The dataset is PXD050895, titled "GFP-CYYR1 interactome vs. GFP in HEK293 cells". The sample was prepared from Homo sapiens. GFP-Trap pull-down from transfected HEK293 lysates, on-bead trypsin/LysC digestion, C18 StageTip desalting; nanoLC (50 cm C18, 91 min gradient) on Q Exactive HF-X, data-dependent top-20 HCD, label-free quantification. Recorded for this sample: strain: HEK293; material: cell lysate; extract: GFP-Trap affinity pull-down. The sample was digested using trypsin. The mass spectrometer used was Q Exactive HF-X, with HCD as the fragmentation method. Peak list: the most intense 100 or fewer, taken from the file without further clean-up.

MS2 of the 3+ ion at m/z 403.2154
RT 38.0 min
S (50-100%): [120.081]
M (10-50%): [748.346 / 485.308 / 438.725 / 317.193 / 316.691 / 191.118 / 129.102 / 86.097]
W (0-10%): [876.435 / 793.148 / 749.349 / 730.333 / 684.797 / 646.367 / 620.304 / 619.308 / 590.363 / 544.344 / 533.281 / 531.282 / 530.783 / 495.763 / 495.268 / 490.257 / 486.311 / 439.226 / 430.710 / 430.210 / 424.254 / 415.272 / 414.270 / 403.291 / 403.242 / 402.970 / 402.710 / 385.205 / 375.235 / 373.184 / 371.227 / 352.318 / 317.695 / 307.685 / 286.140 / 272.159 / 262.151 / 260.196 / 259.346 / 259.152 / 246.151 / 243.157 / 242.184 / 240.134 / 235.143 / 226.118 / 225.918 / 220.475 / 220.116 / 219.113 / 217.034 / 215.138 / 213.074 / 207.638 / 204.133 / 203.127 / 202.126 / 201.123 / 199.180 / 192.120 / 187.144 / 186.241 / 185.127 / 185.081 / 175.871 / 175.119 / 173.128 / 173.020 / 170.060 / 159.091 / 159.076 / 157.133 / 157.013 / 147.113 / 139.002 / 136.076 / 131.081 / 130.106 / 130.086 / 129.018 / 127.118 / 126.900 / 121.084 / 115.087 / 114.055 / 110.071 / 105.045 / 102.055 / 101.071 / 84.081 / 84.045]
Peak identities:
175.119: y(1)
262.151: y(2)
375.235: y(3)
490.257: y(4)
619.308: y(5)
748.346: y(6)
876.435: y(7)
438.725: y(7)++
495.268: y(8)++
530.783: y(9)++
219.113: b(2)
730.333: y(6)-H2O
430.210: y(7)-NH3++
191.118: a(2)
157.133: int. AL-CO
173.128: int. IS-CO
185.127: int. AL
201.123: int. IS
242.184: int. LK
371.227: int. LKE
84.045: immonium E-H2O
84.081: immonium K-NH3
86.097: immonium L/I
102.055: immonium E
120.081: immonium F
121.084: immonium F isotope
192.120: a(2) isotope
202.126: int. IS isotope
220.116: b(2) isotope
430.710: y(7)-NH3++ isotope
439.226: y(7)++ isotope
531.282: y(9)++ isotope
749.349: y(6) isotope
Match: FALKEEDISR [99%]
Modified residues: none; Chemical formula: C53H86N14O18; Mass error: -0.1 ppm; Cleavages seen: 9 of 9; Measured neutral mass: 1206.624 Da; Order not fixed by the main ion series: none